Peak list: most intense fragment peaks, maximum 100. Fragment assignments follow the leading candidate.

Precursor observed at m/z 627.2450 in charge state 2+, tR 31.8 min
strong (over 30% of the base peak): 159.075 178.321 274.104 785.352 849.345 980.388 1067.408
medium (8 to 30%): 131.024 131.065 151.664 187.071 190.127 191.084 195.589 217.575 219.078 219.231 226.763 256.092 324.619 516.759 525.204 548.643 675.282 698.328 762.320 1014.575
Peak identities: 159.075 [a2], 187.071 [b2], 191.084 [internal SM-28], 219.078 [internal SM], 256.092 [b3-18], 274.104 [b3], 525.204 [y9-18^2], 675.282 [y5], 762.320 [y6], 785.352 [y7-64], 849.345 [y7], 980.388 [y8], 1067.408 [y9]
Peptide matches: {"DASMSSYMM[Oxidation]SK": "uncertain", "DASMSSYM[Oxidation]MSK": "uncertain"}
Same sequence; the site is what is uncertain.
Neutral mass: 1252.475 Da

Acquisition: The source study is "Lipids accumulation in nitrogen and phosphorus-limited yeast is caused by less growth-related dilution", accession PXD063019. Organisms in this study: Yarrowia lipolytica and Rhodotorula toruloides. The sample: strain: IFO0880; material: cells; method: label-free data-dependent acquisition, Orbitrap Fusion Lumos. Peptides were generated by digestion with trypsin. Fragmentation method: HCD.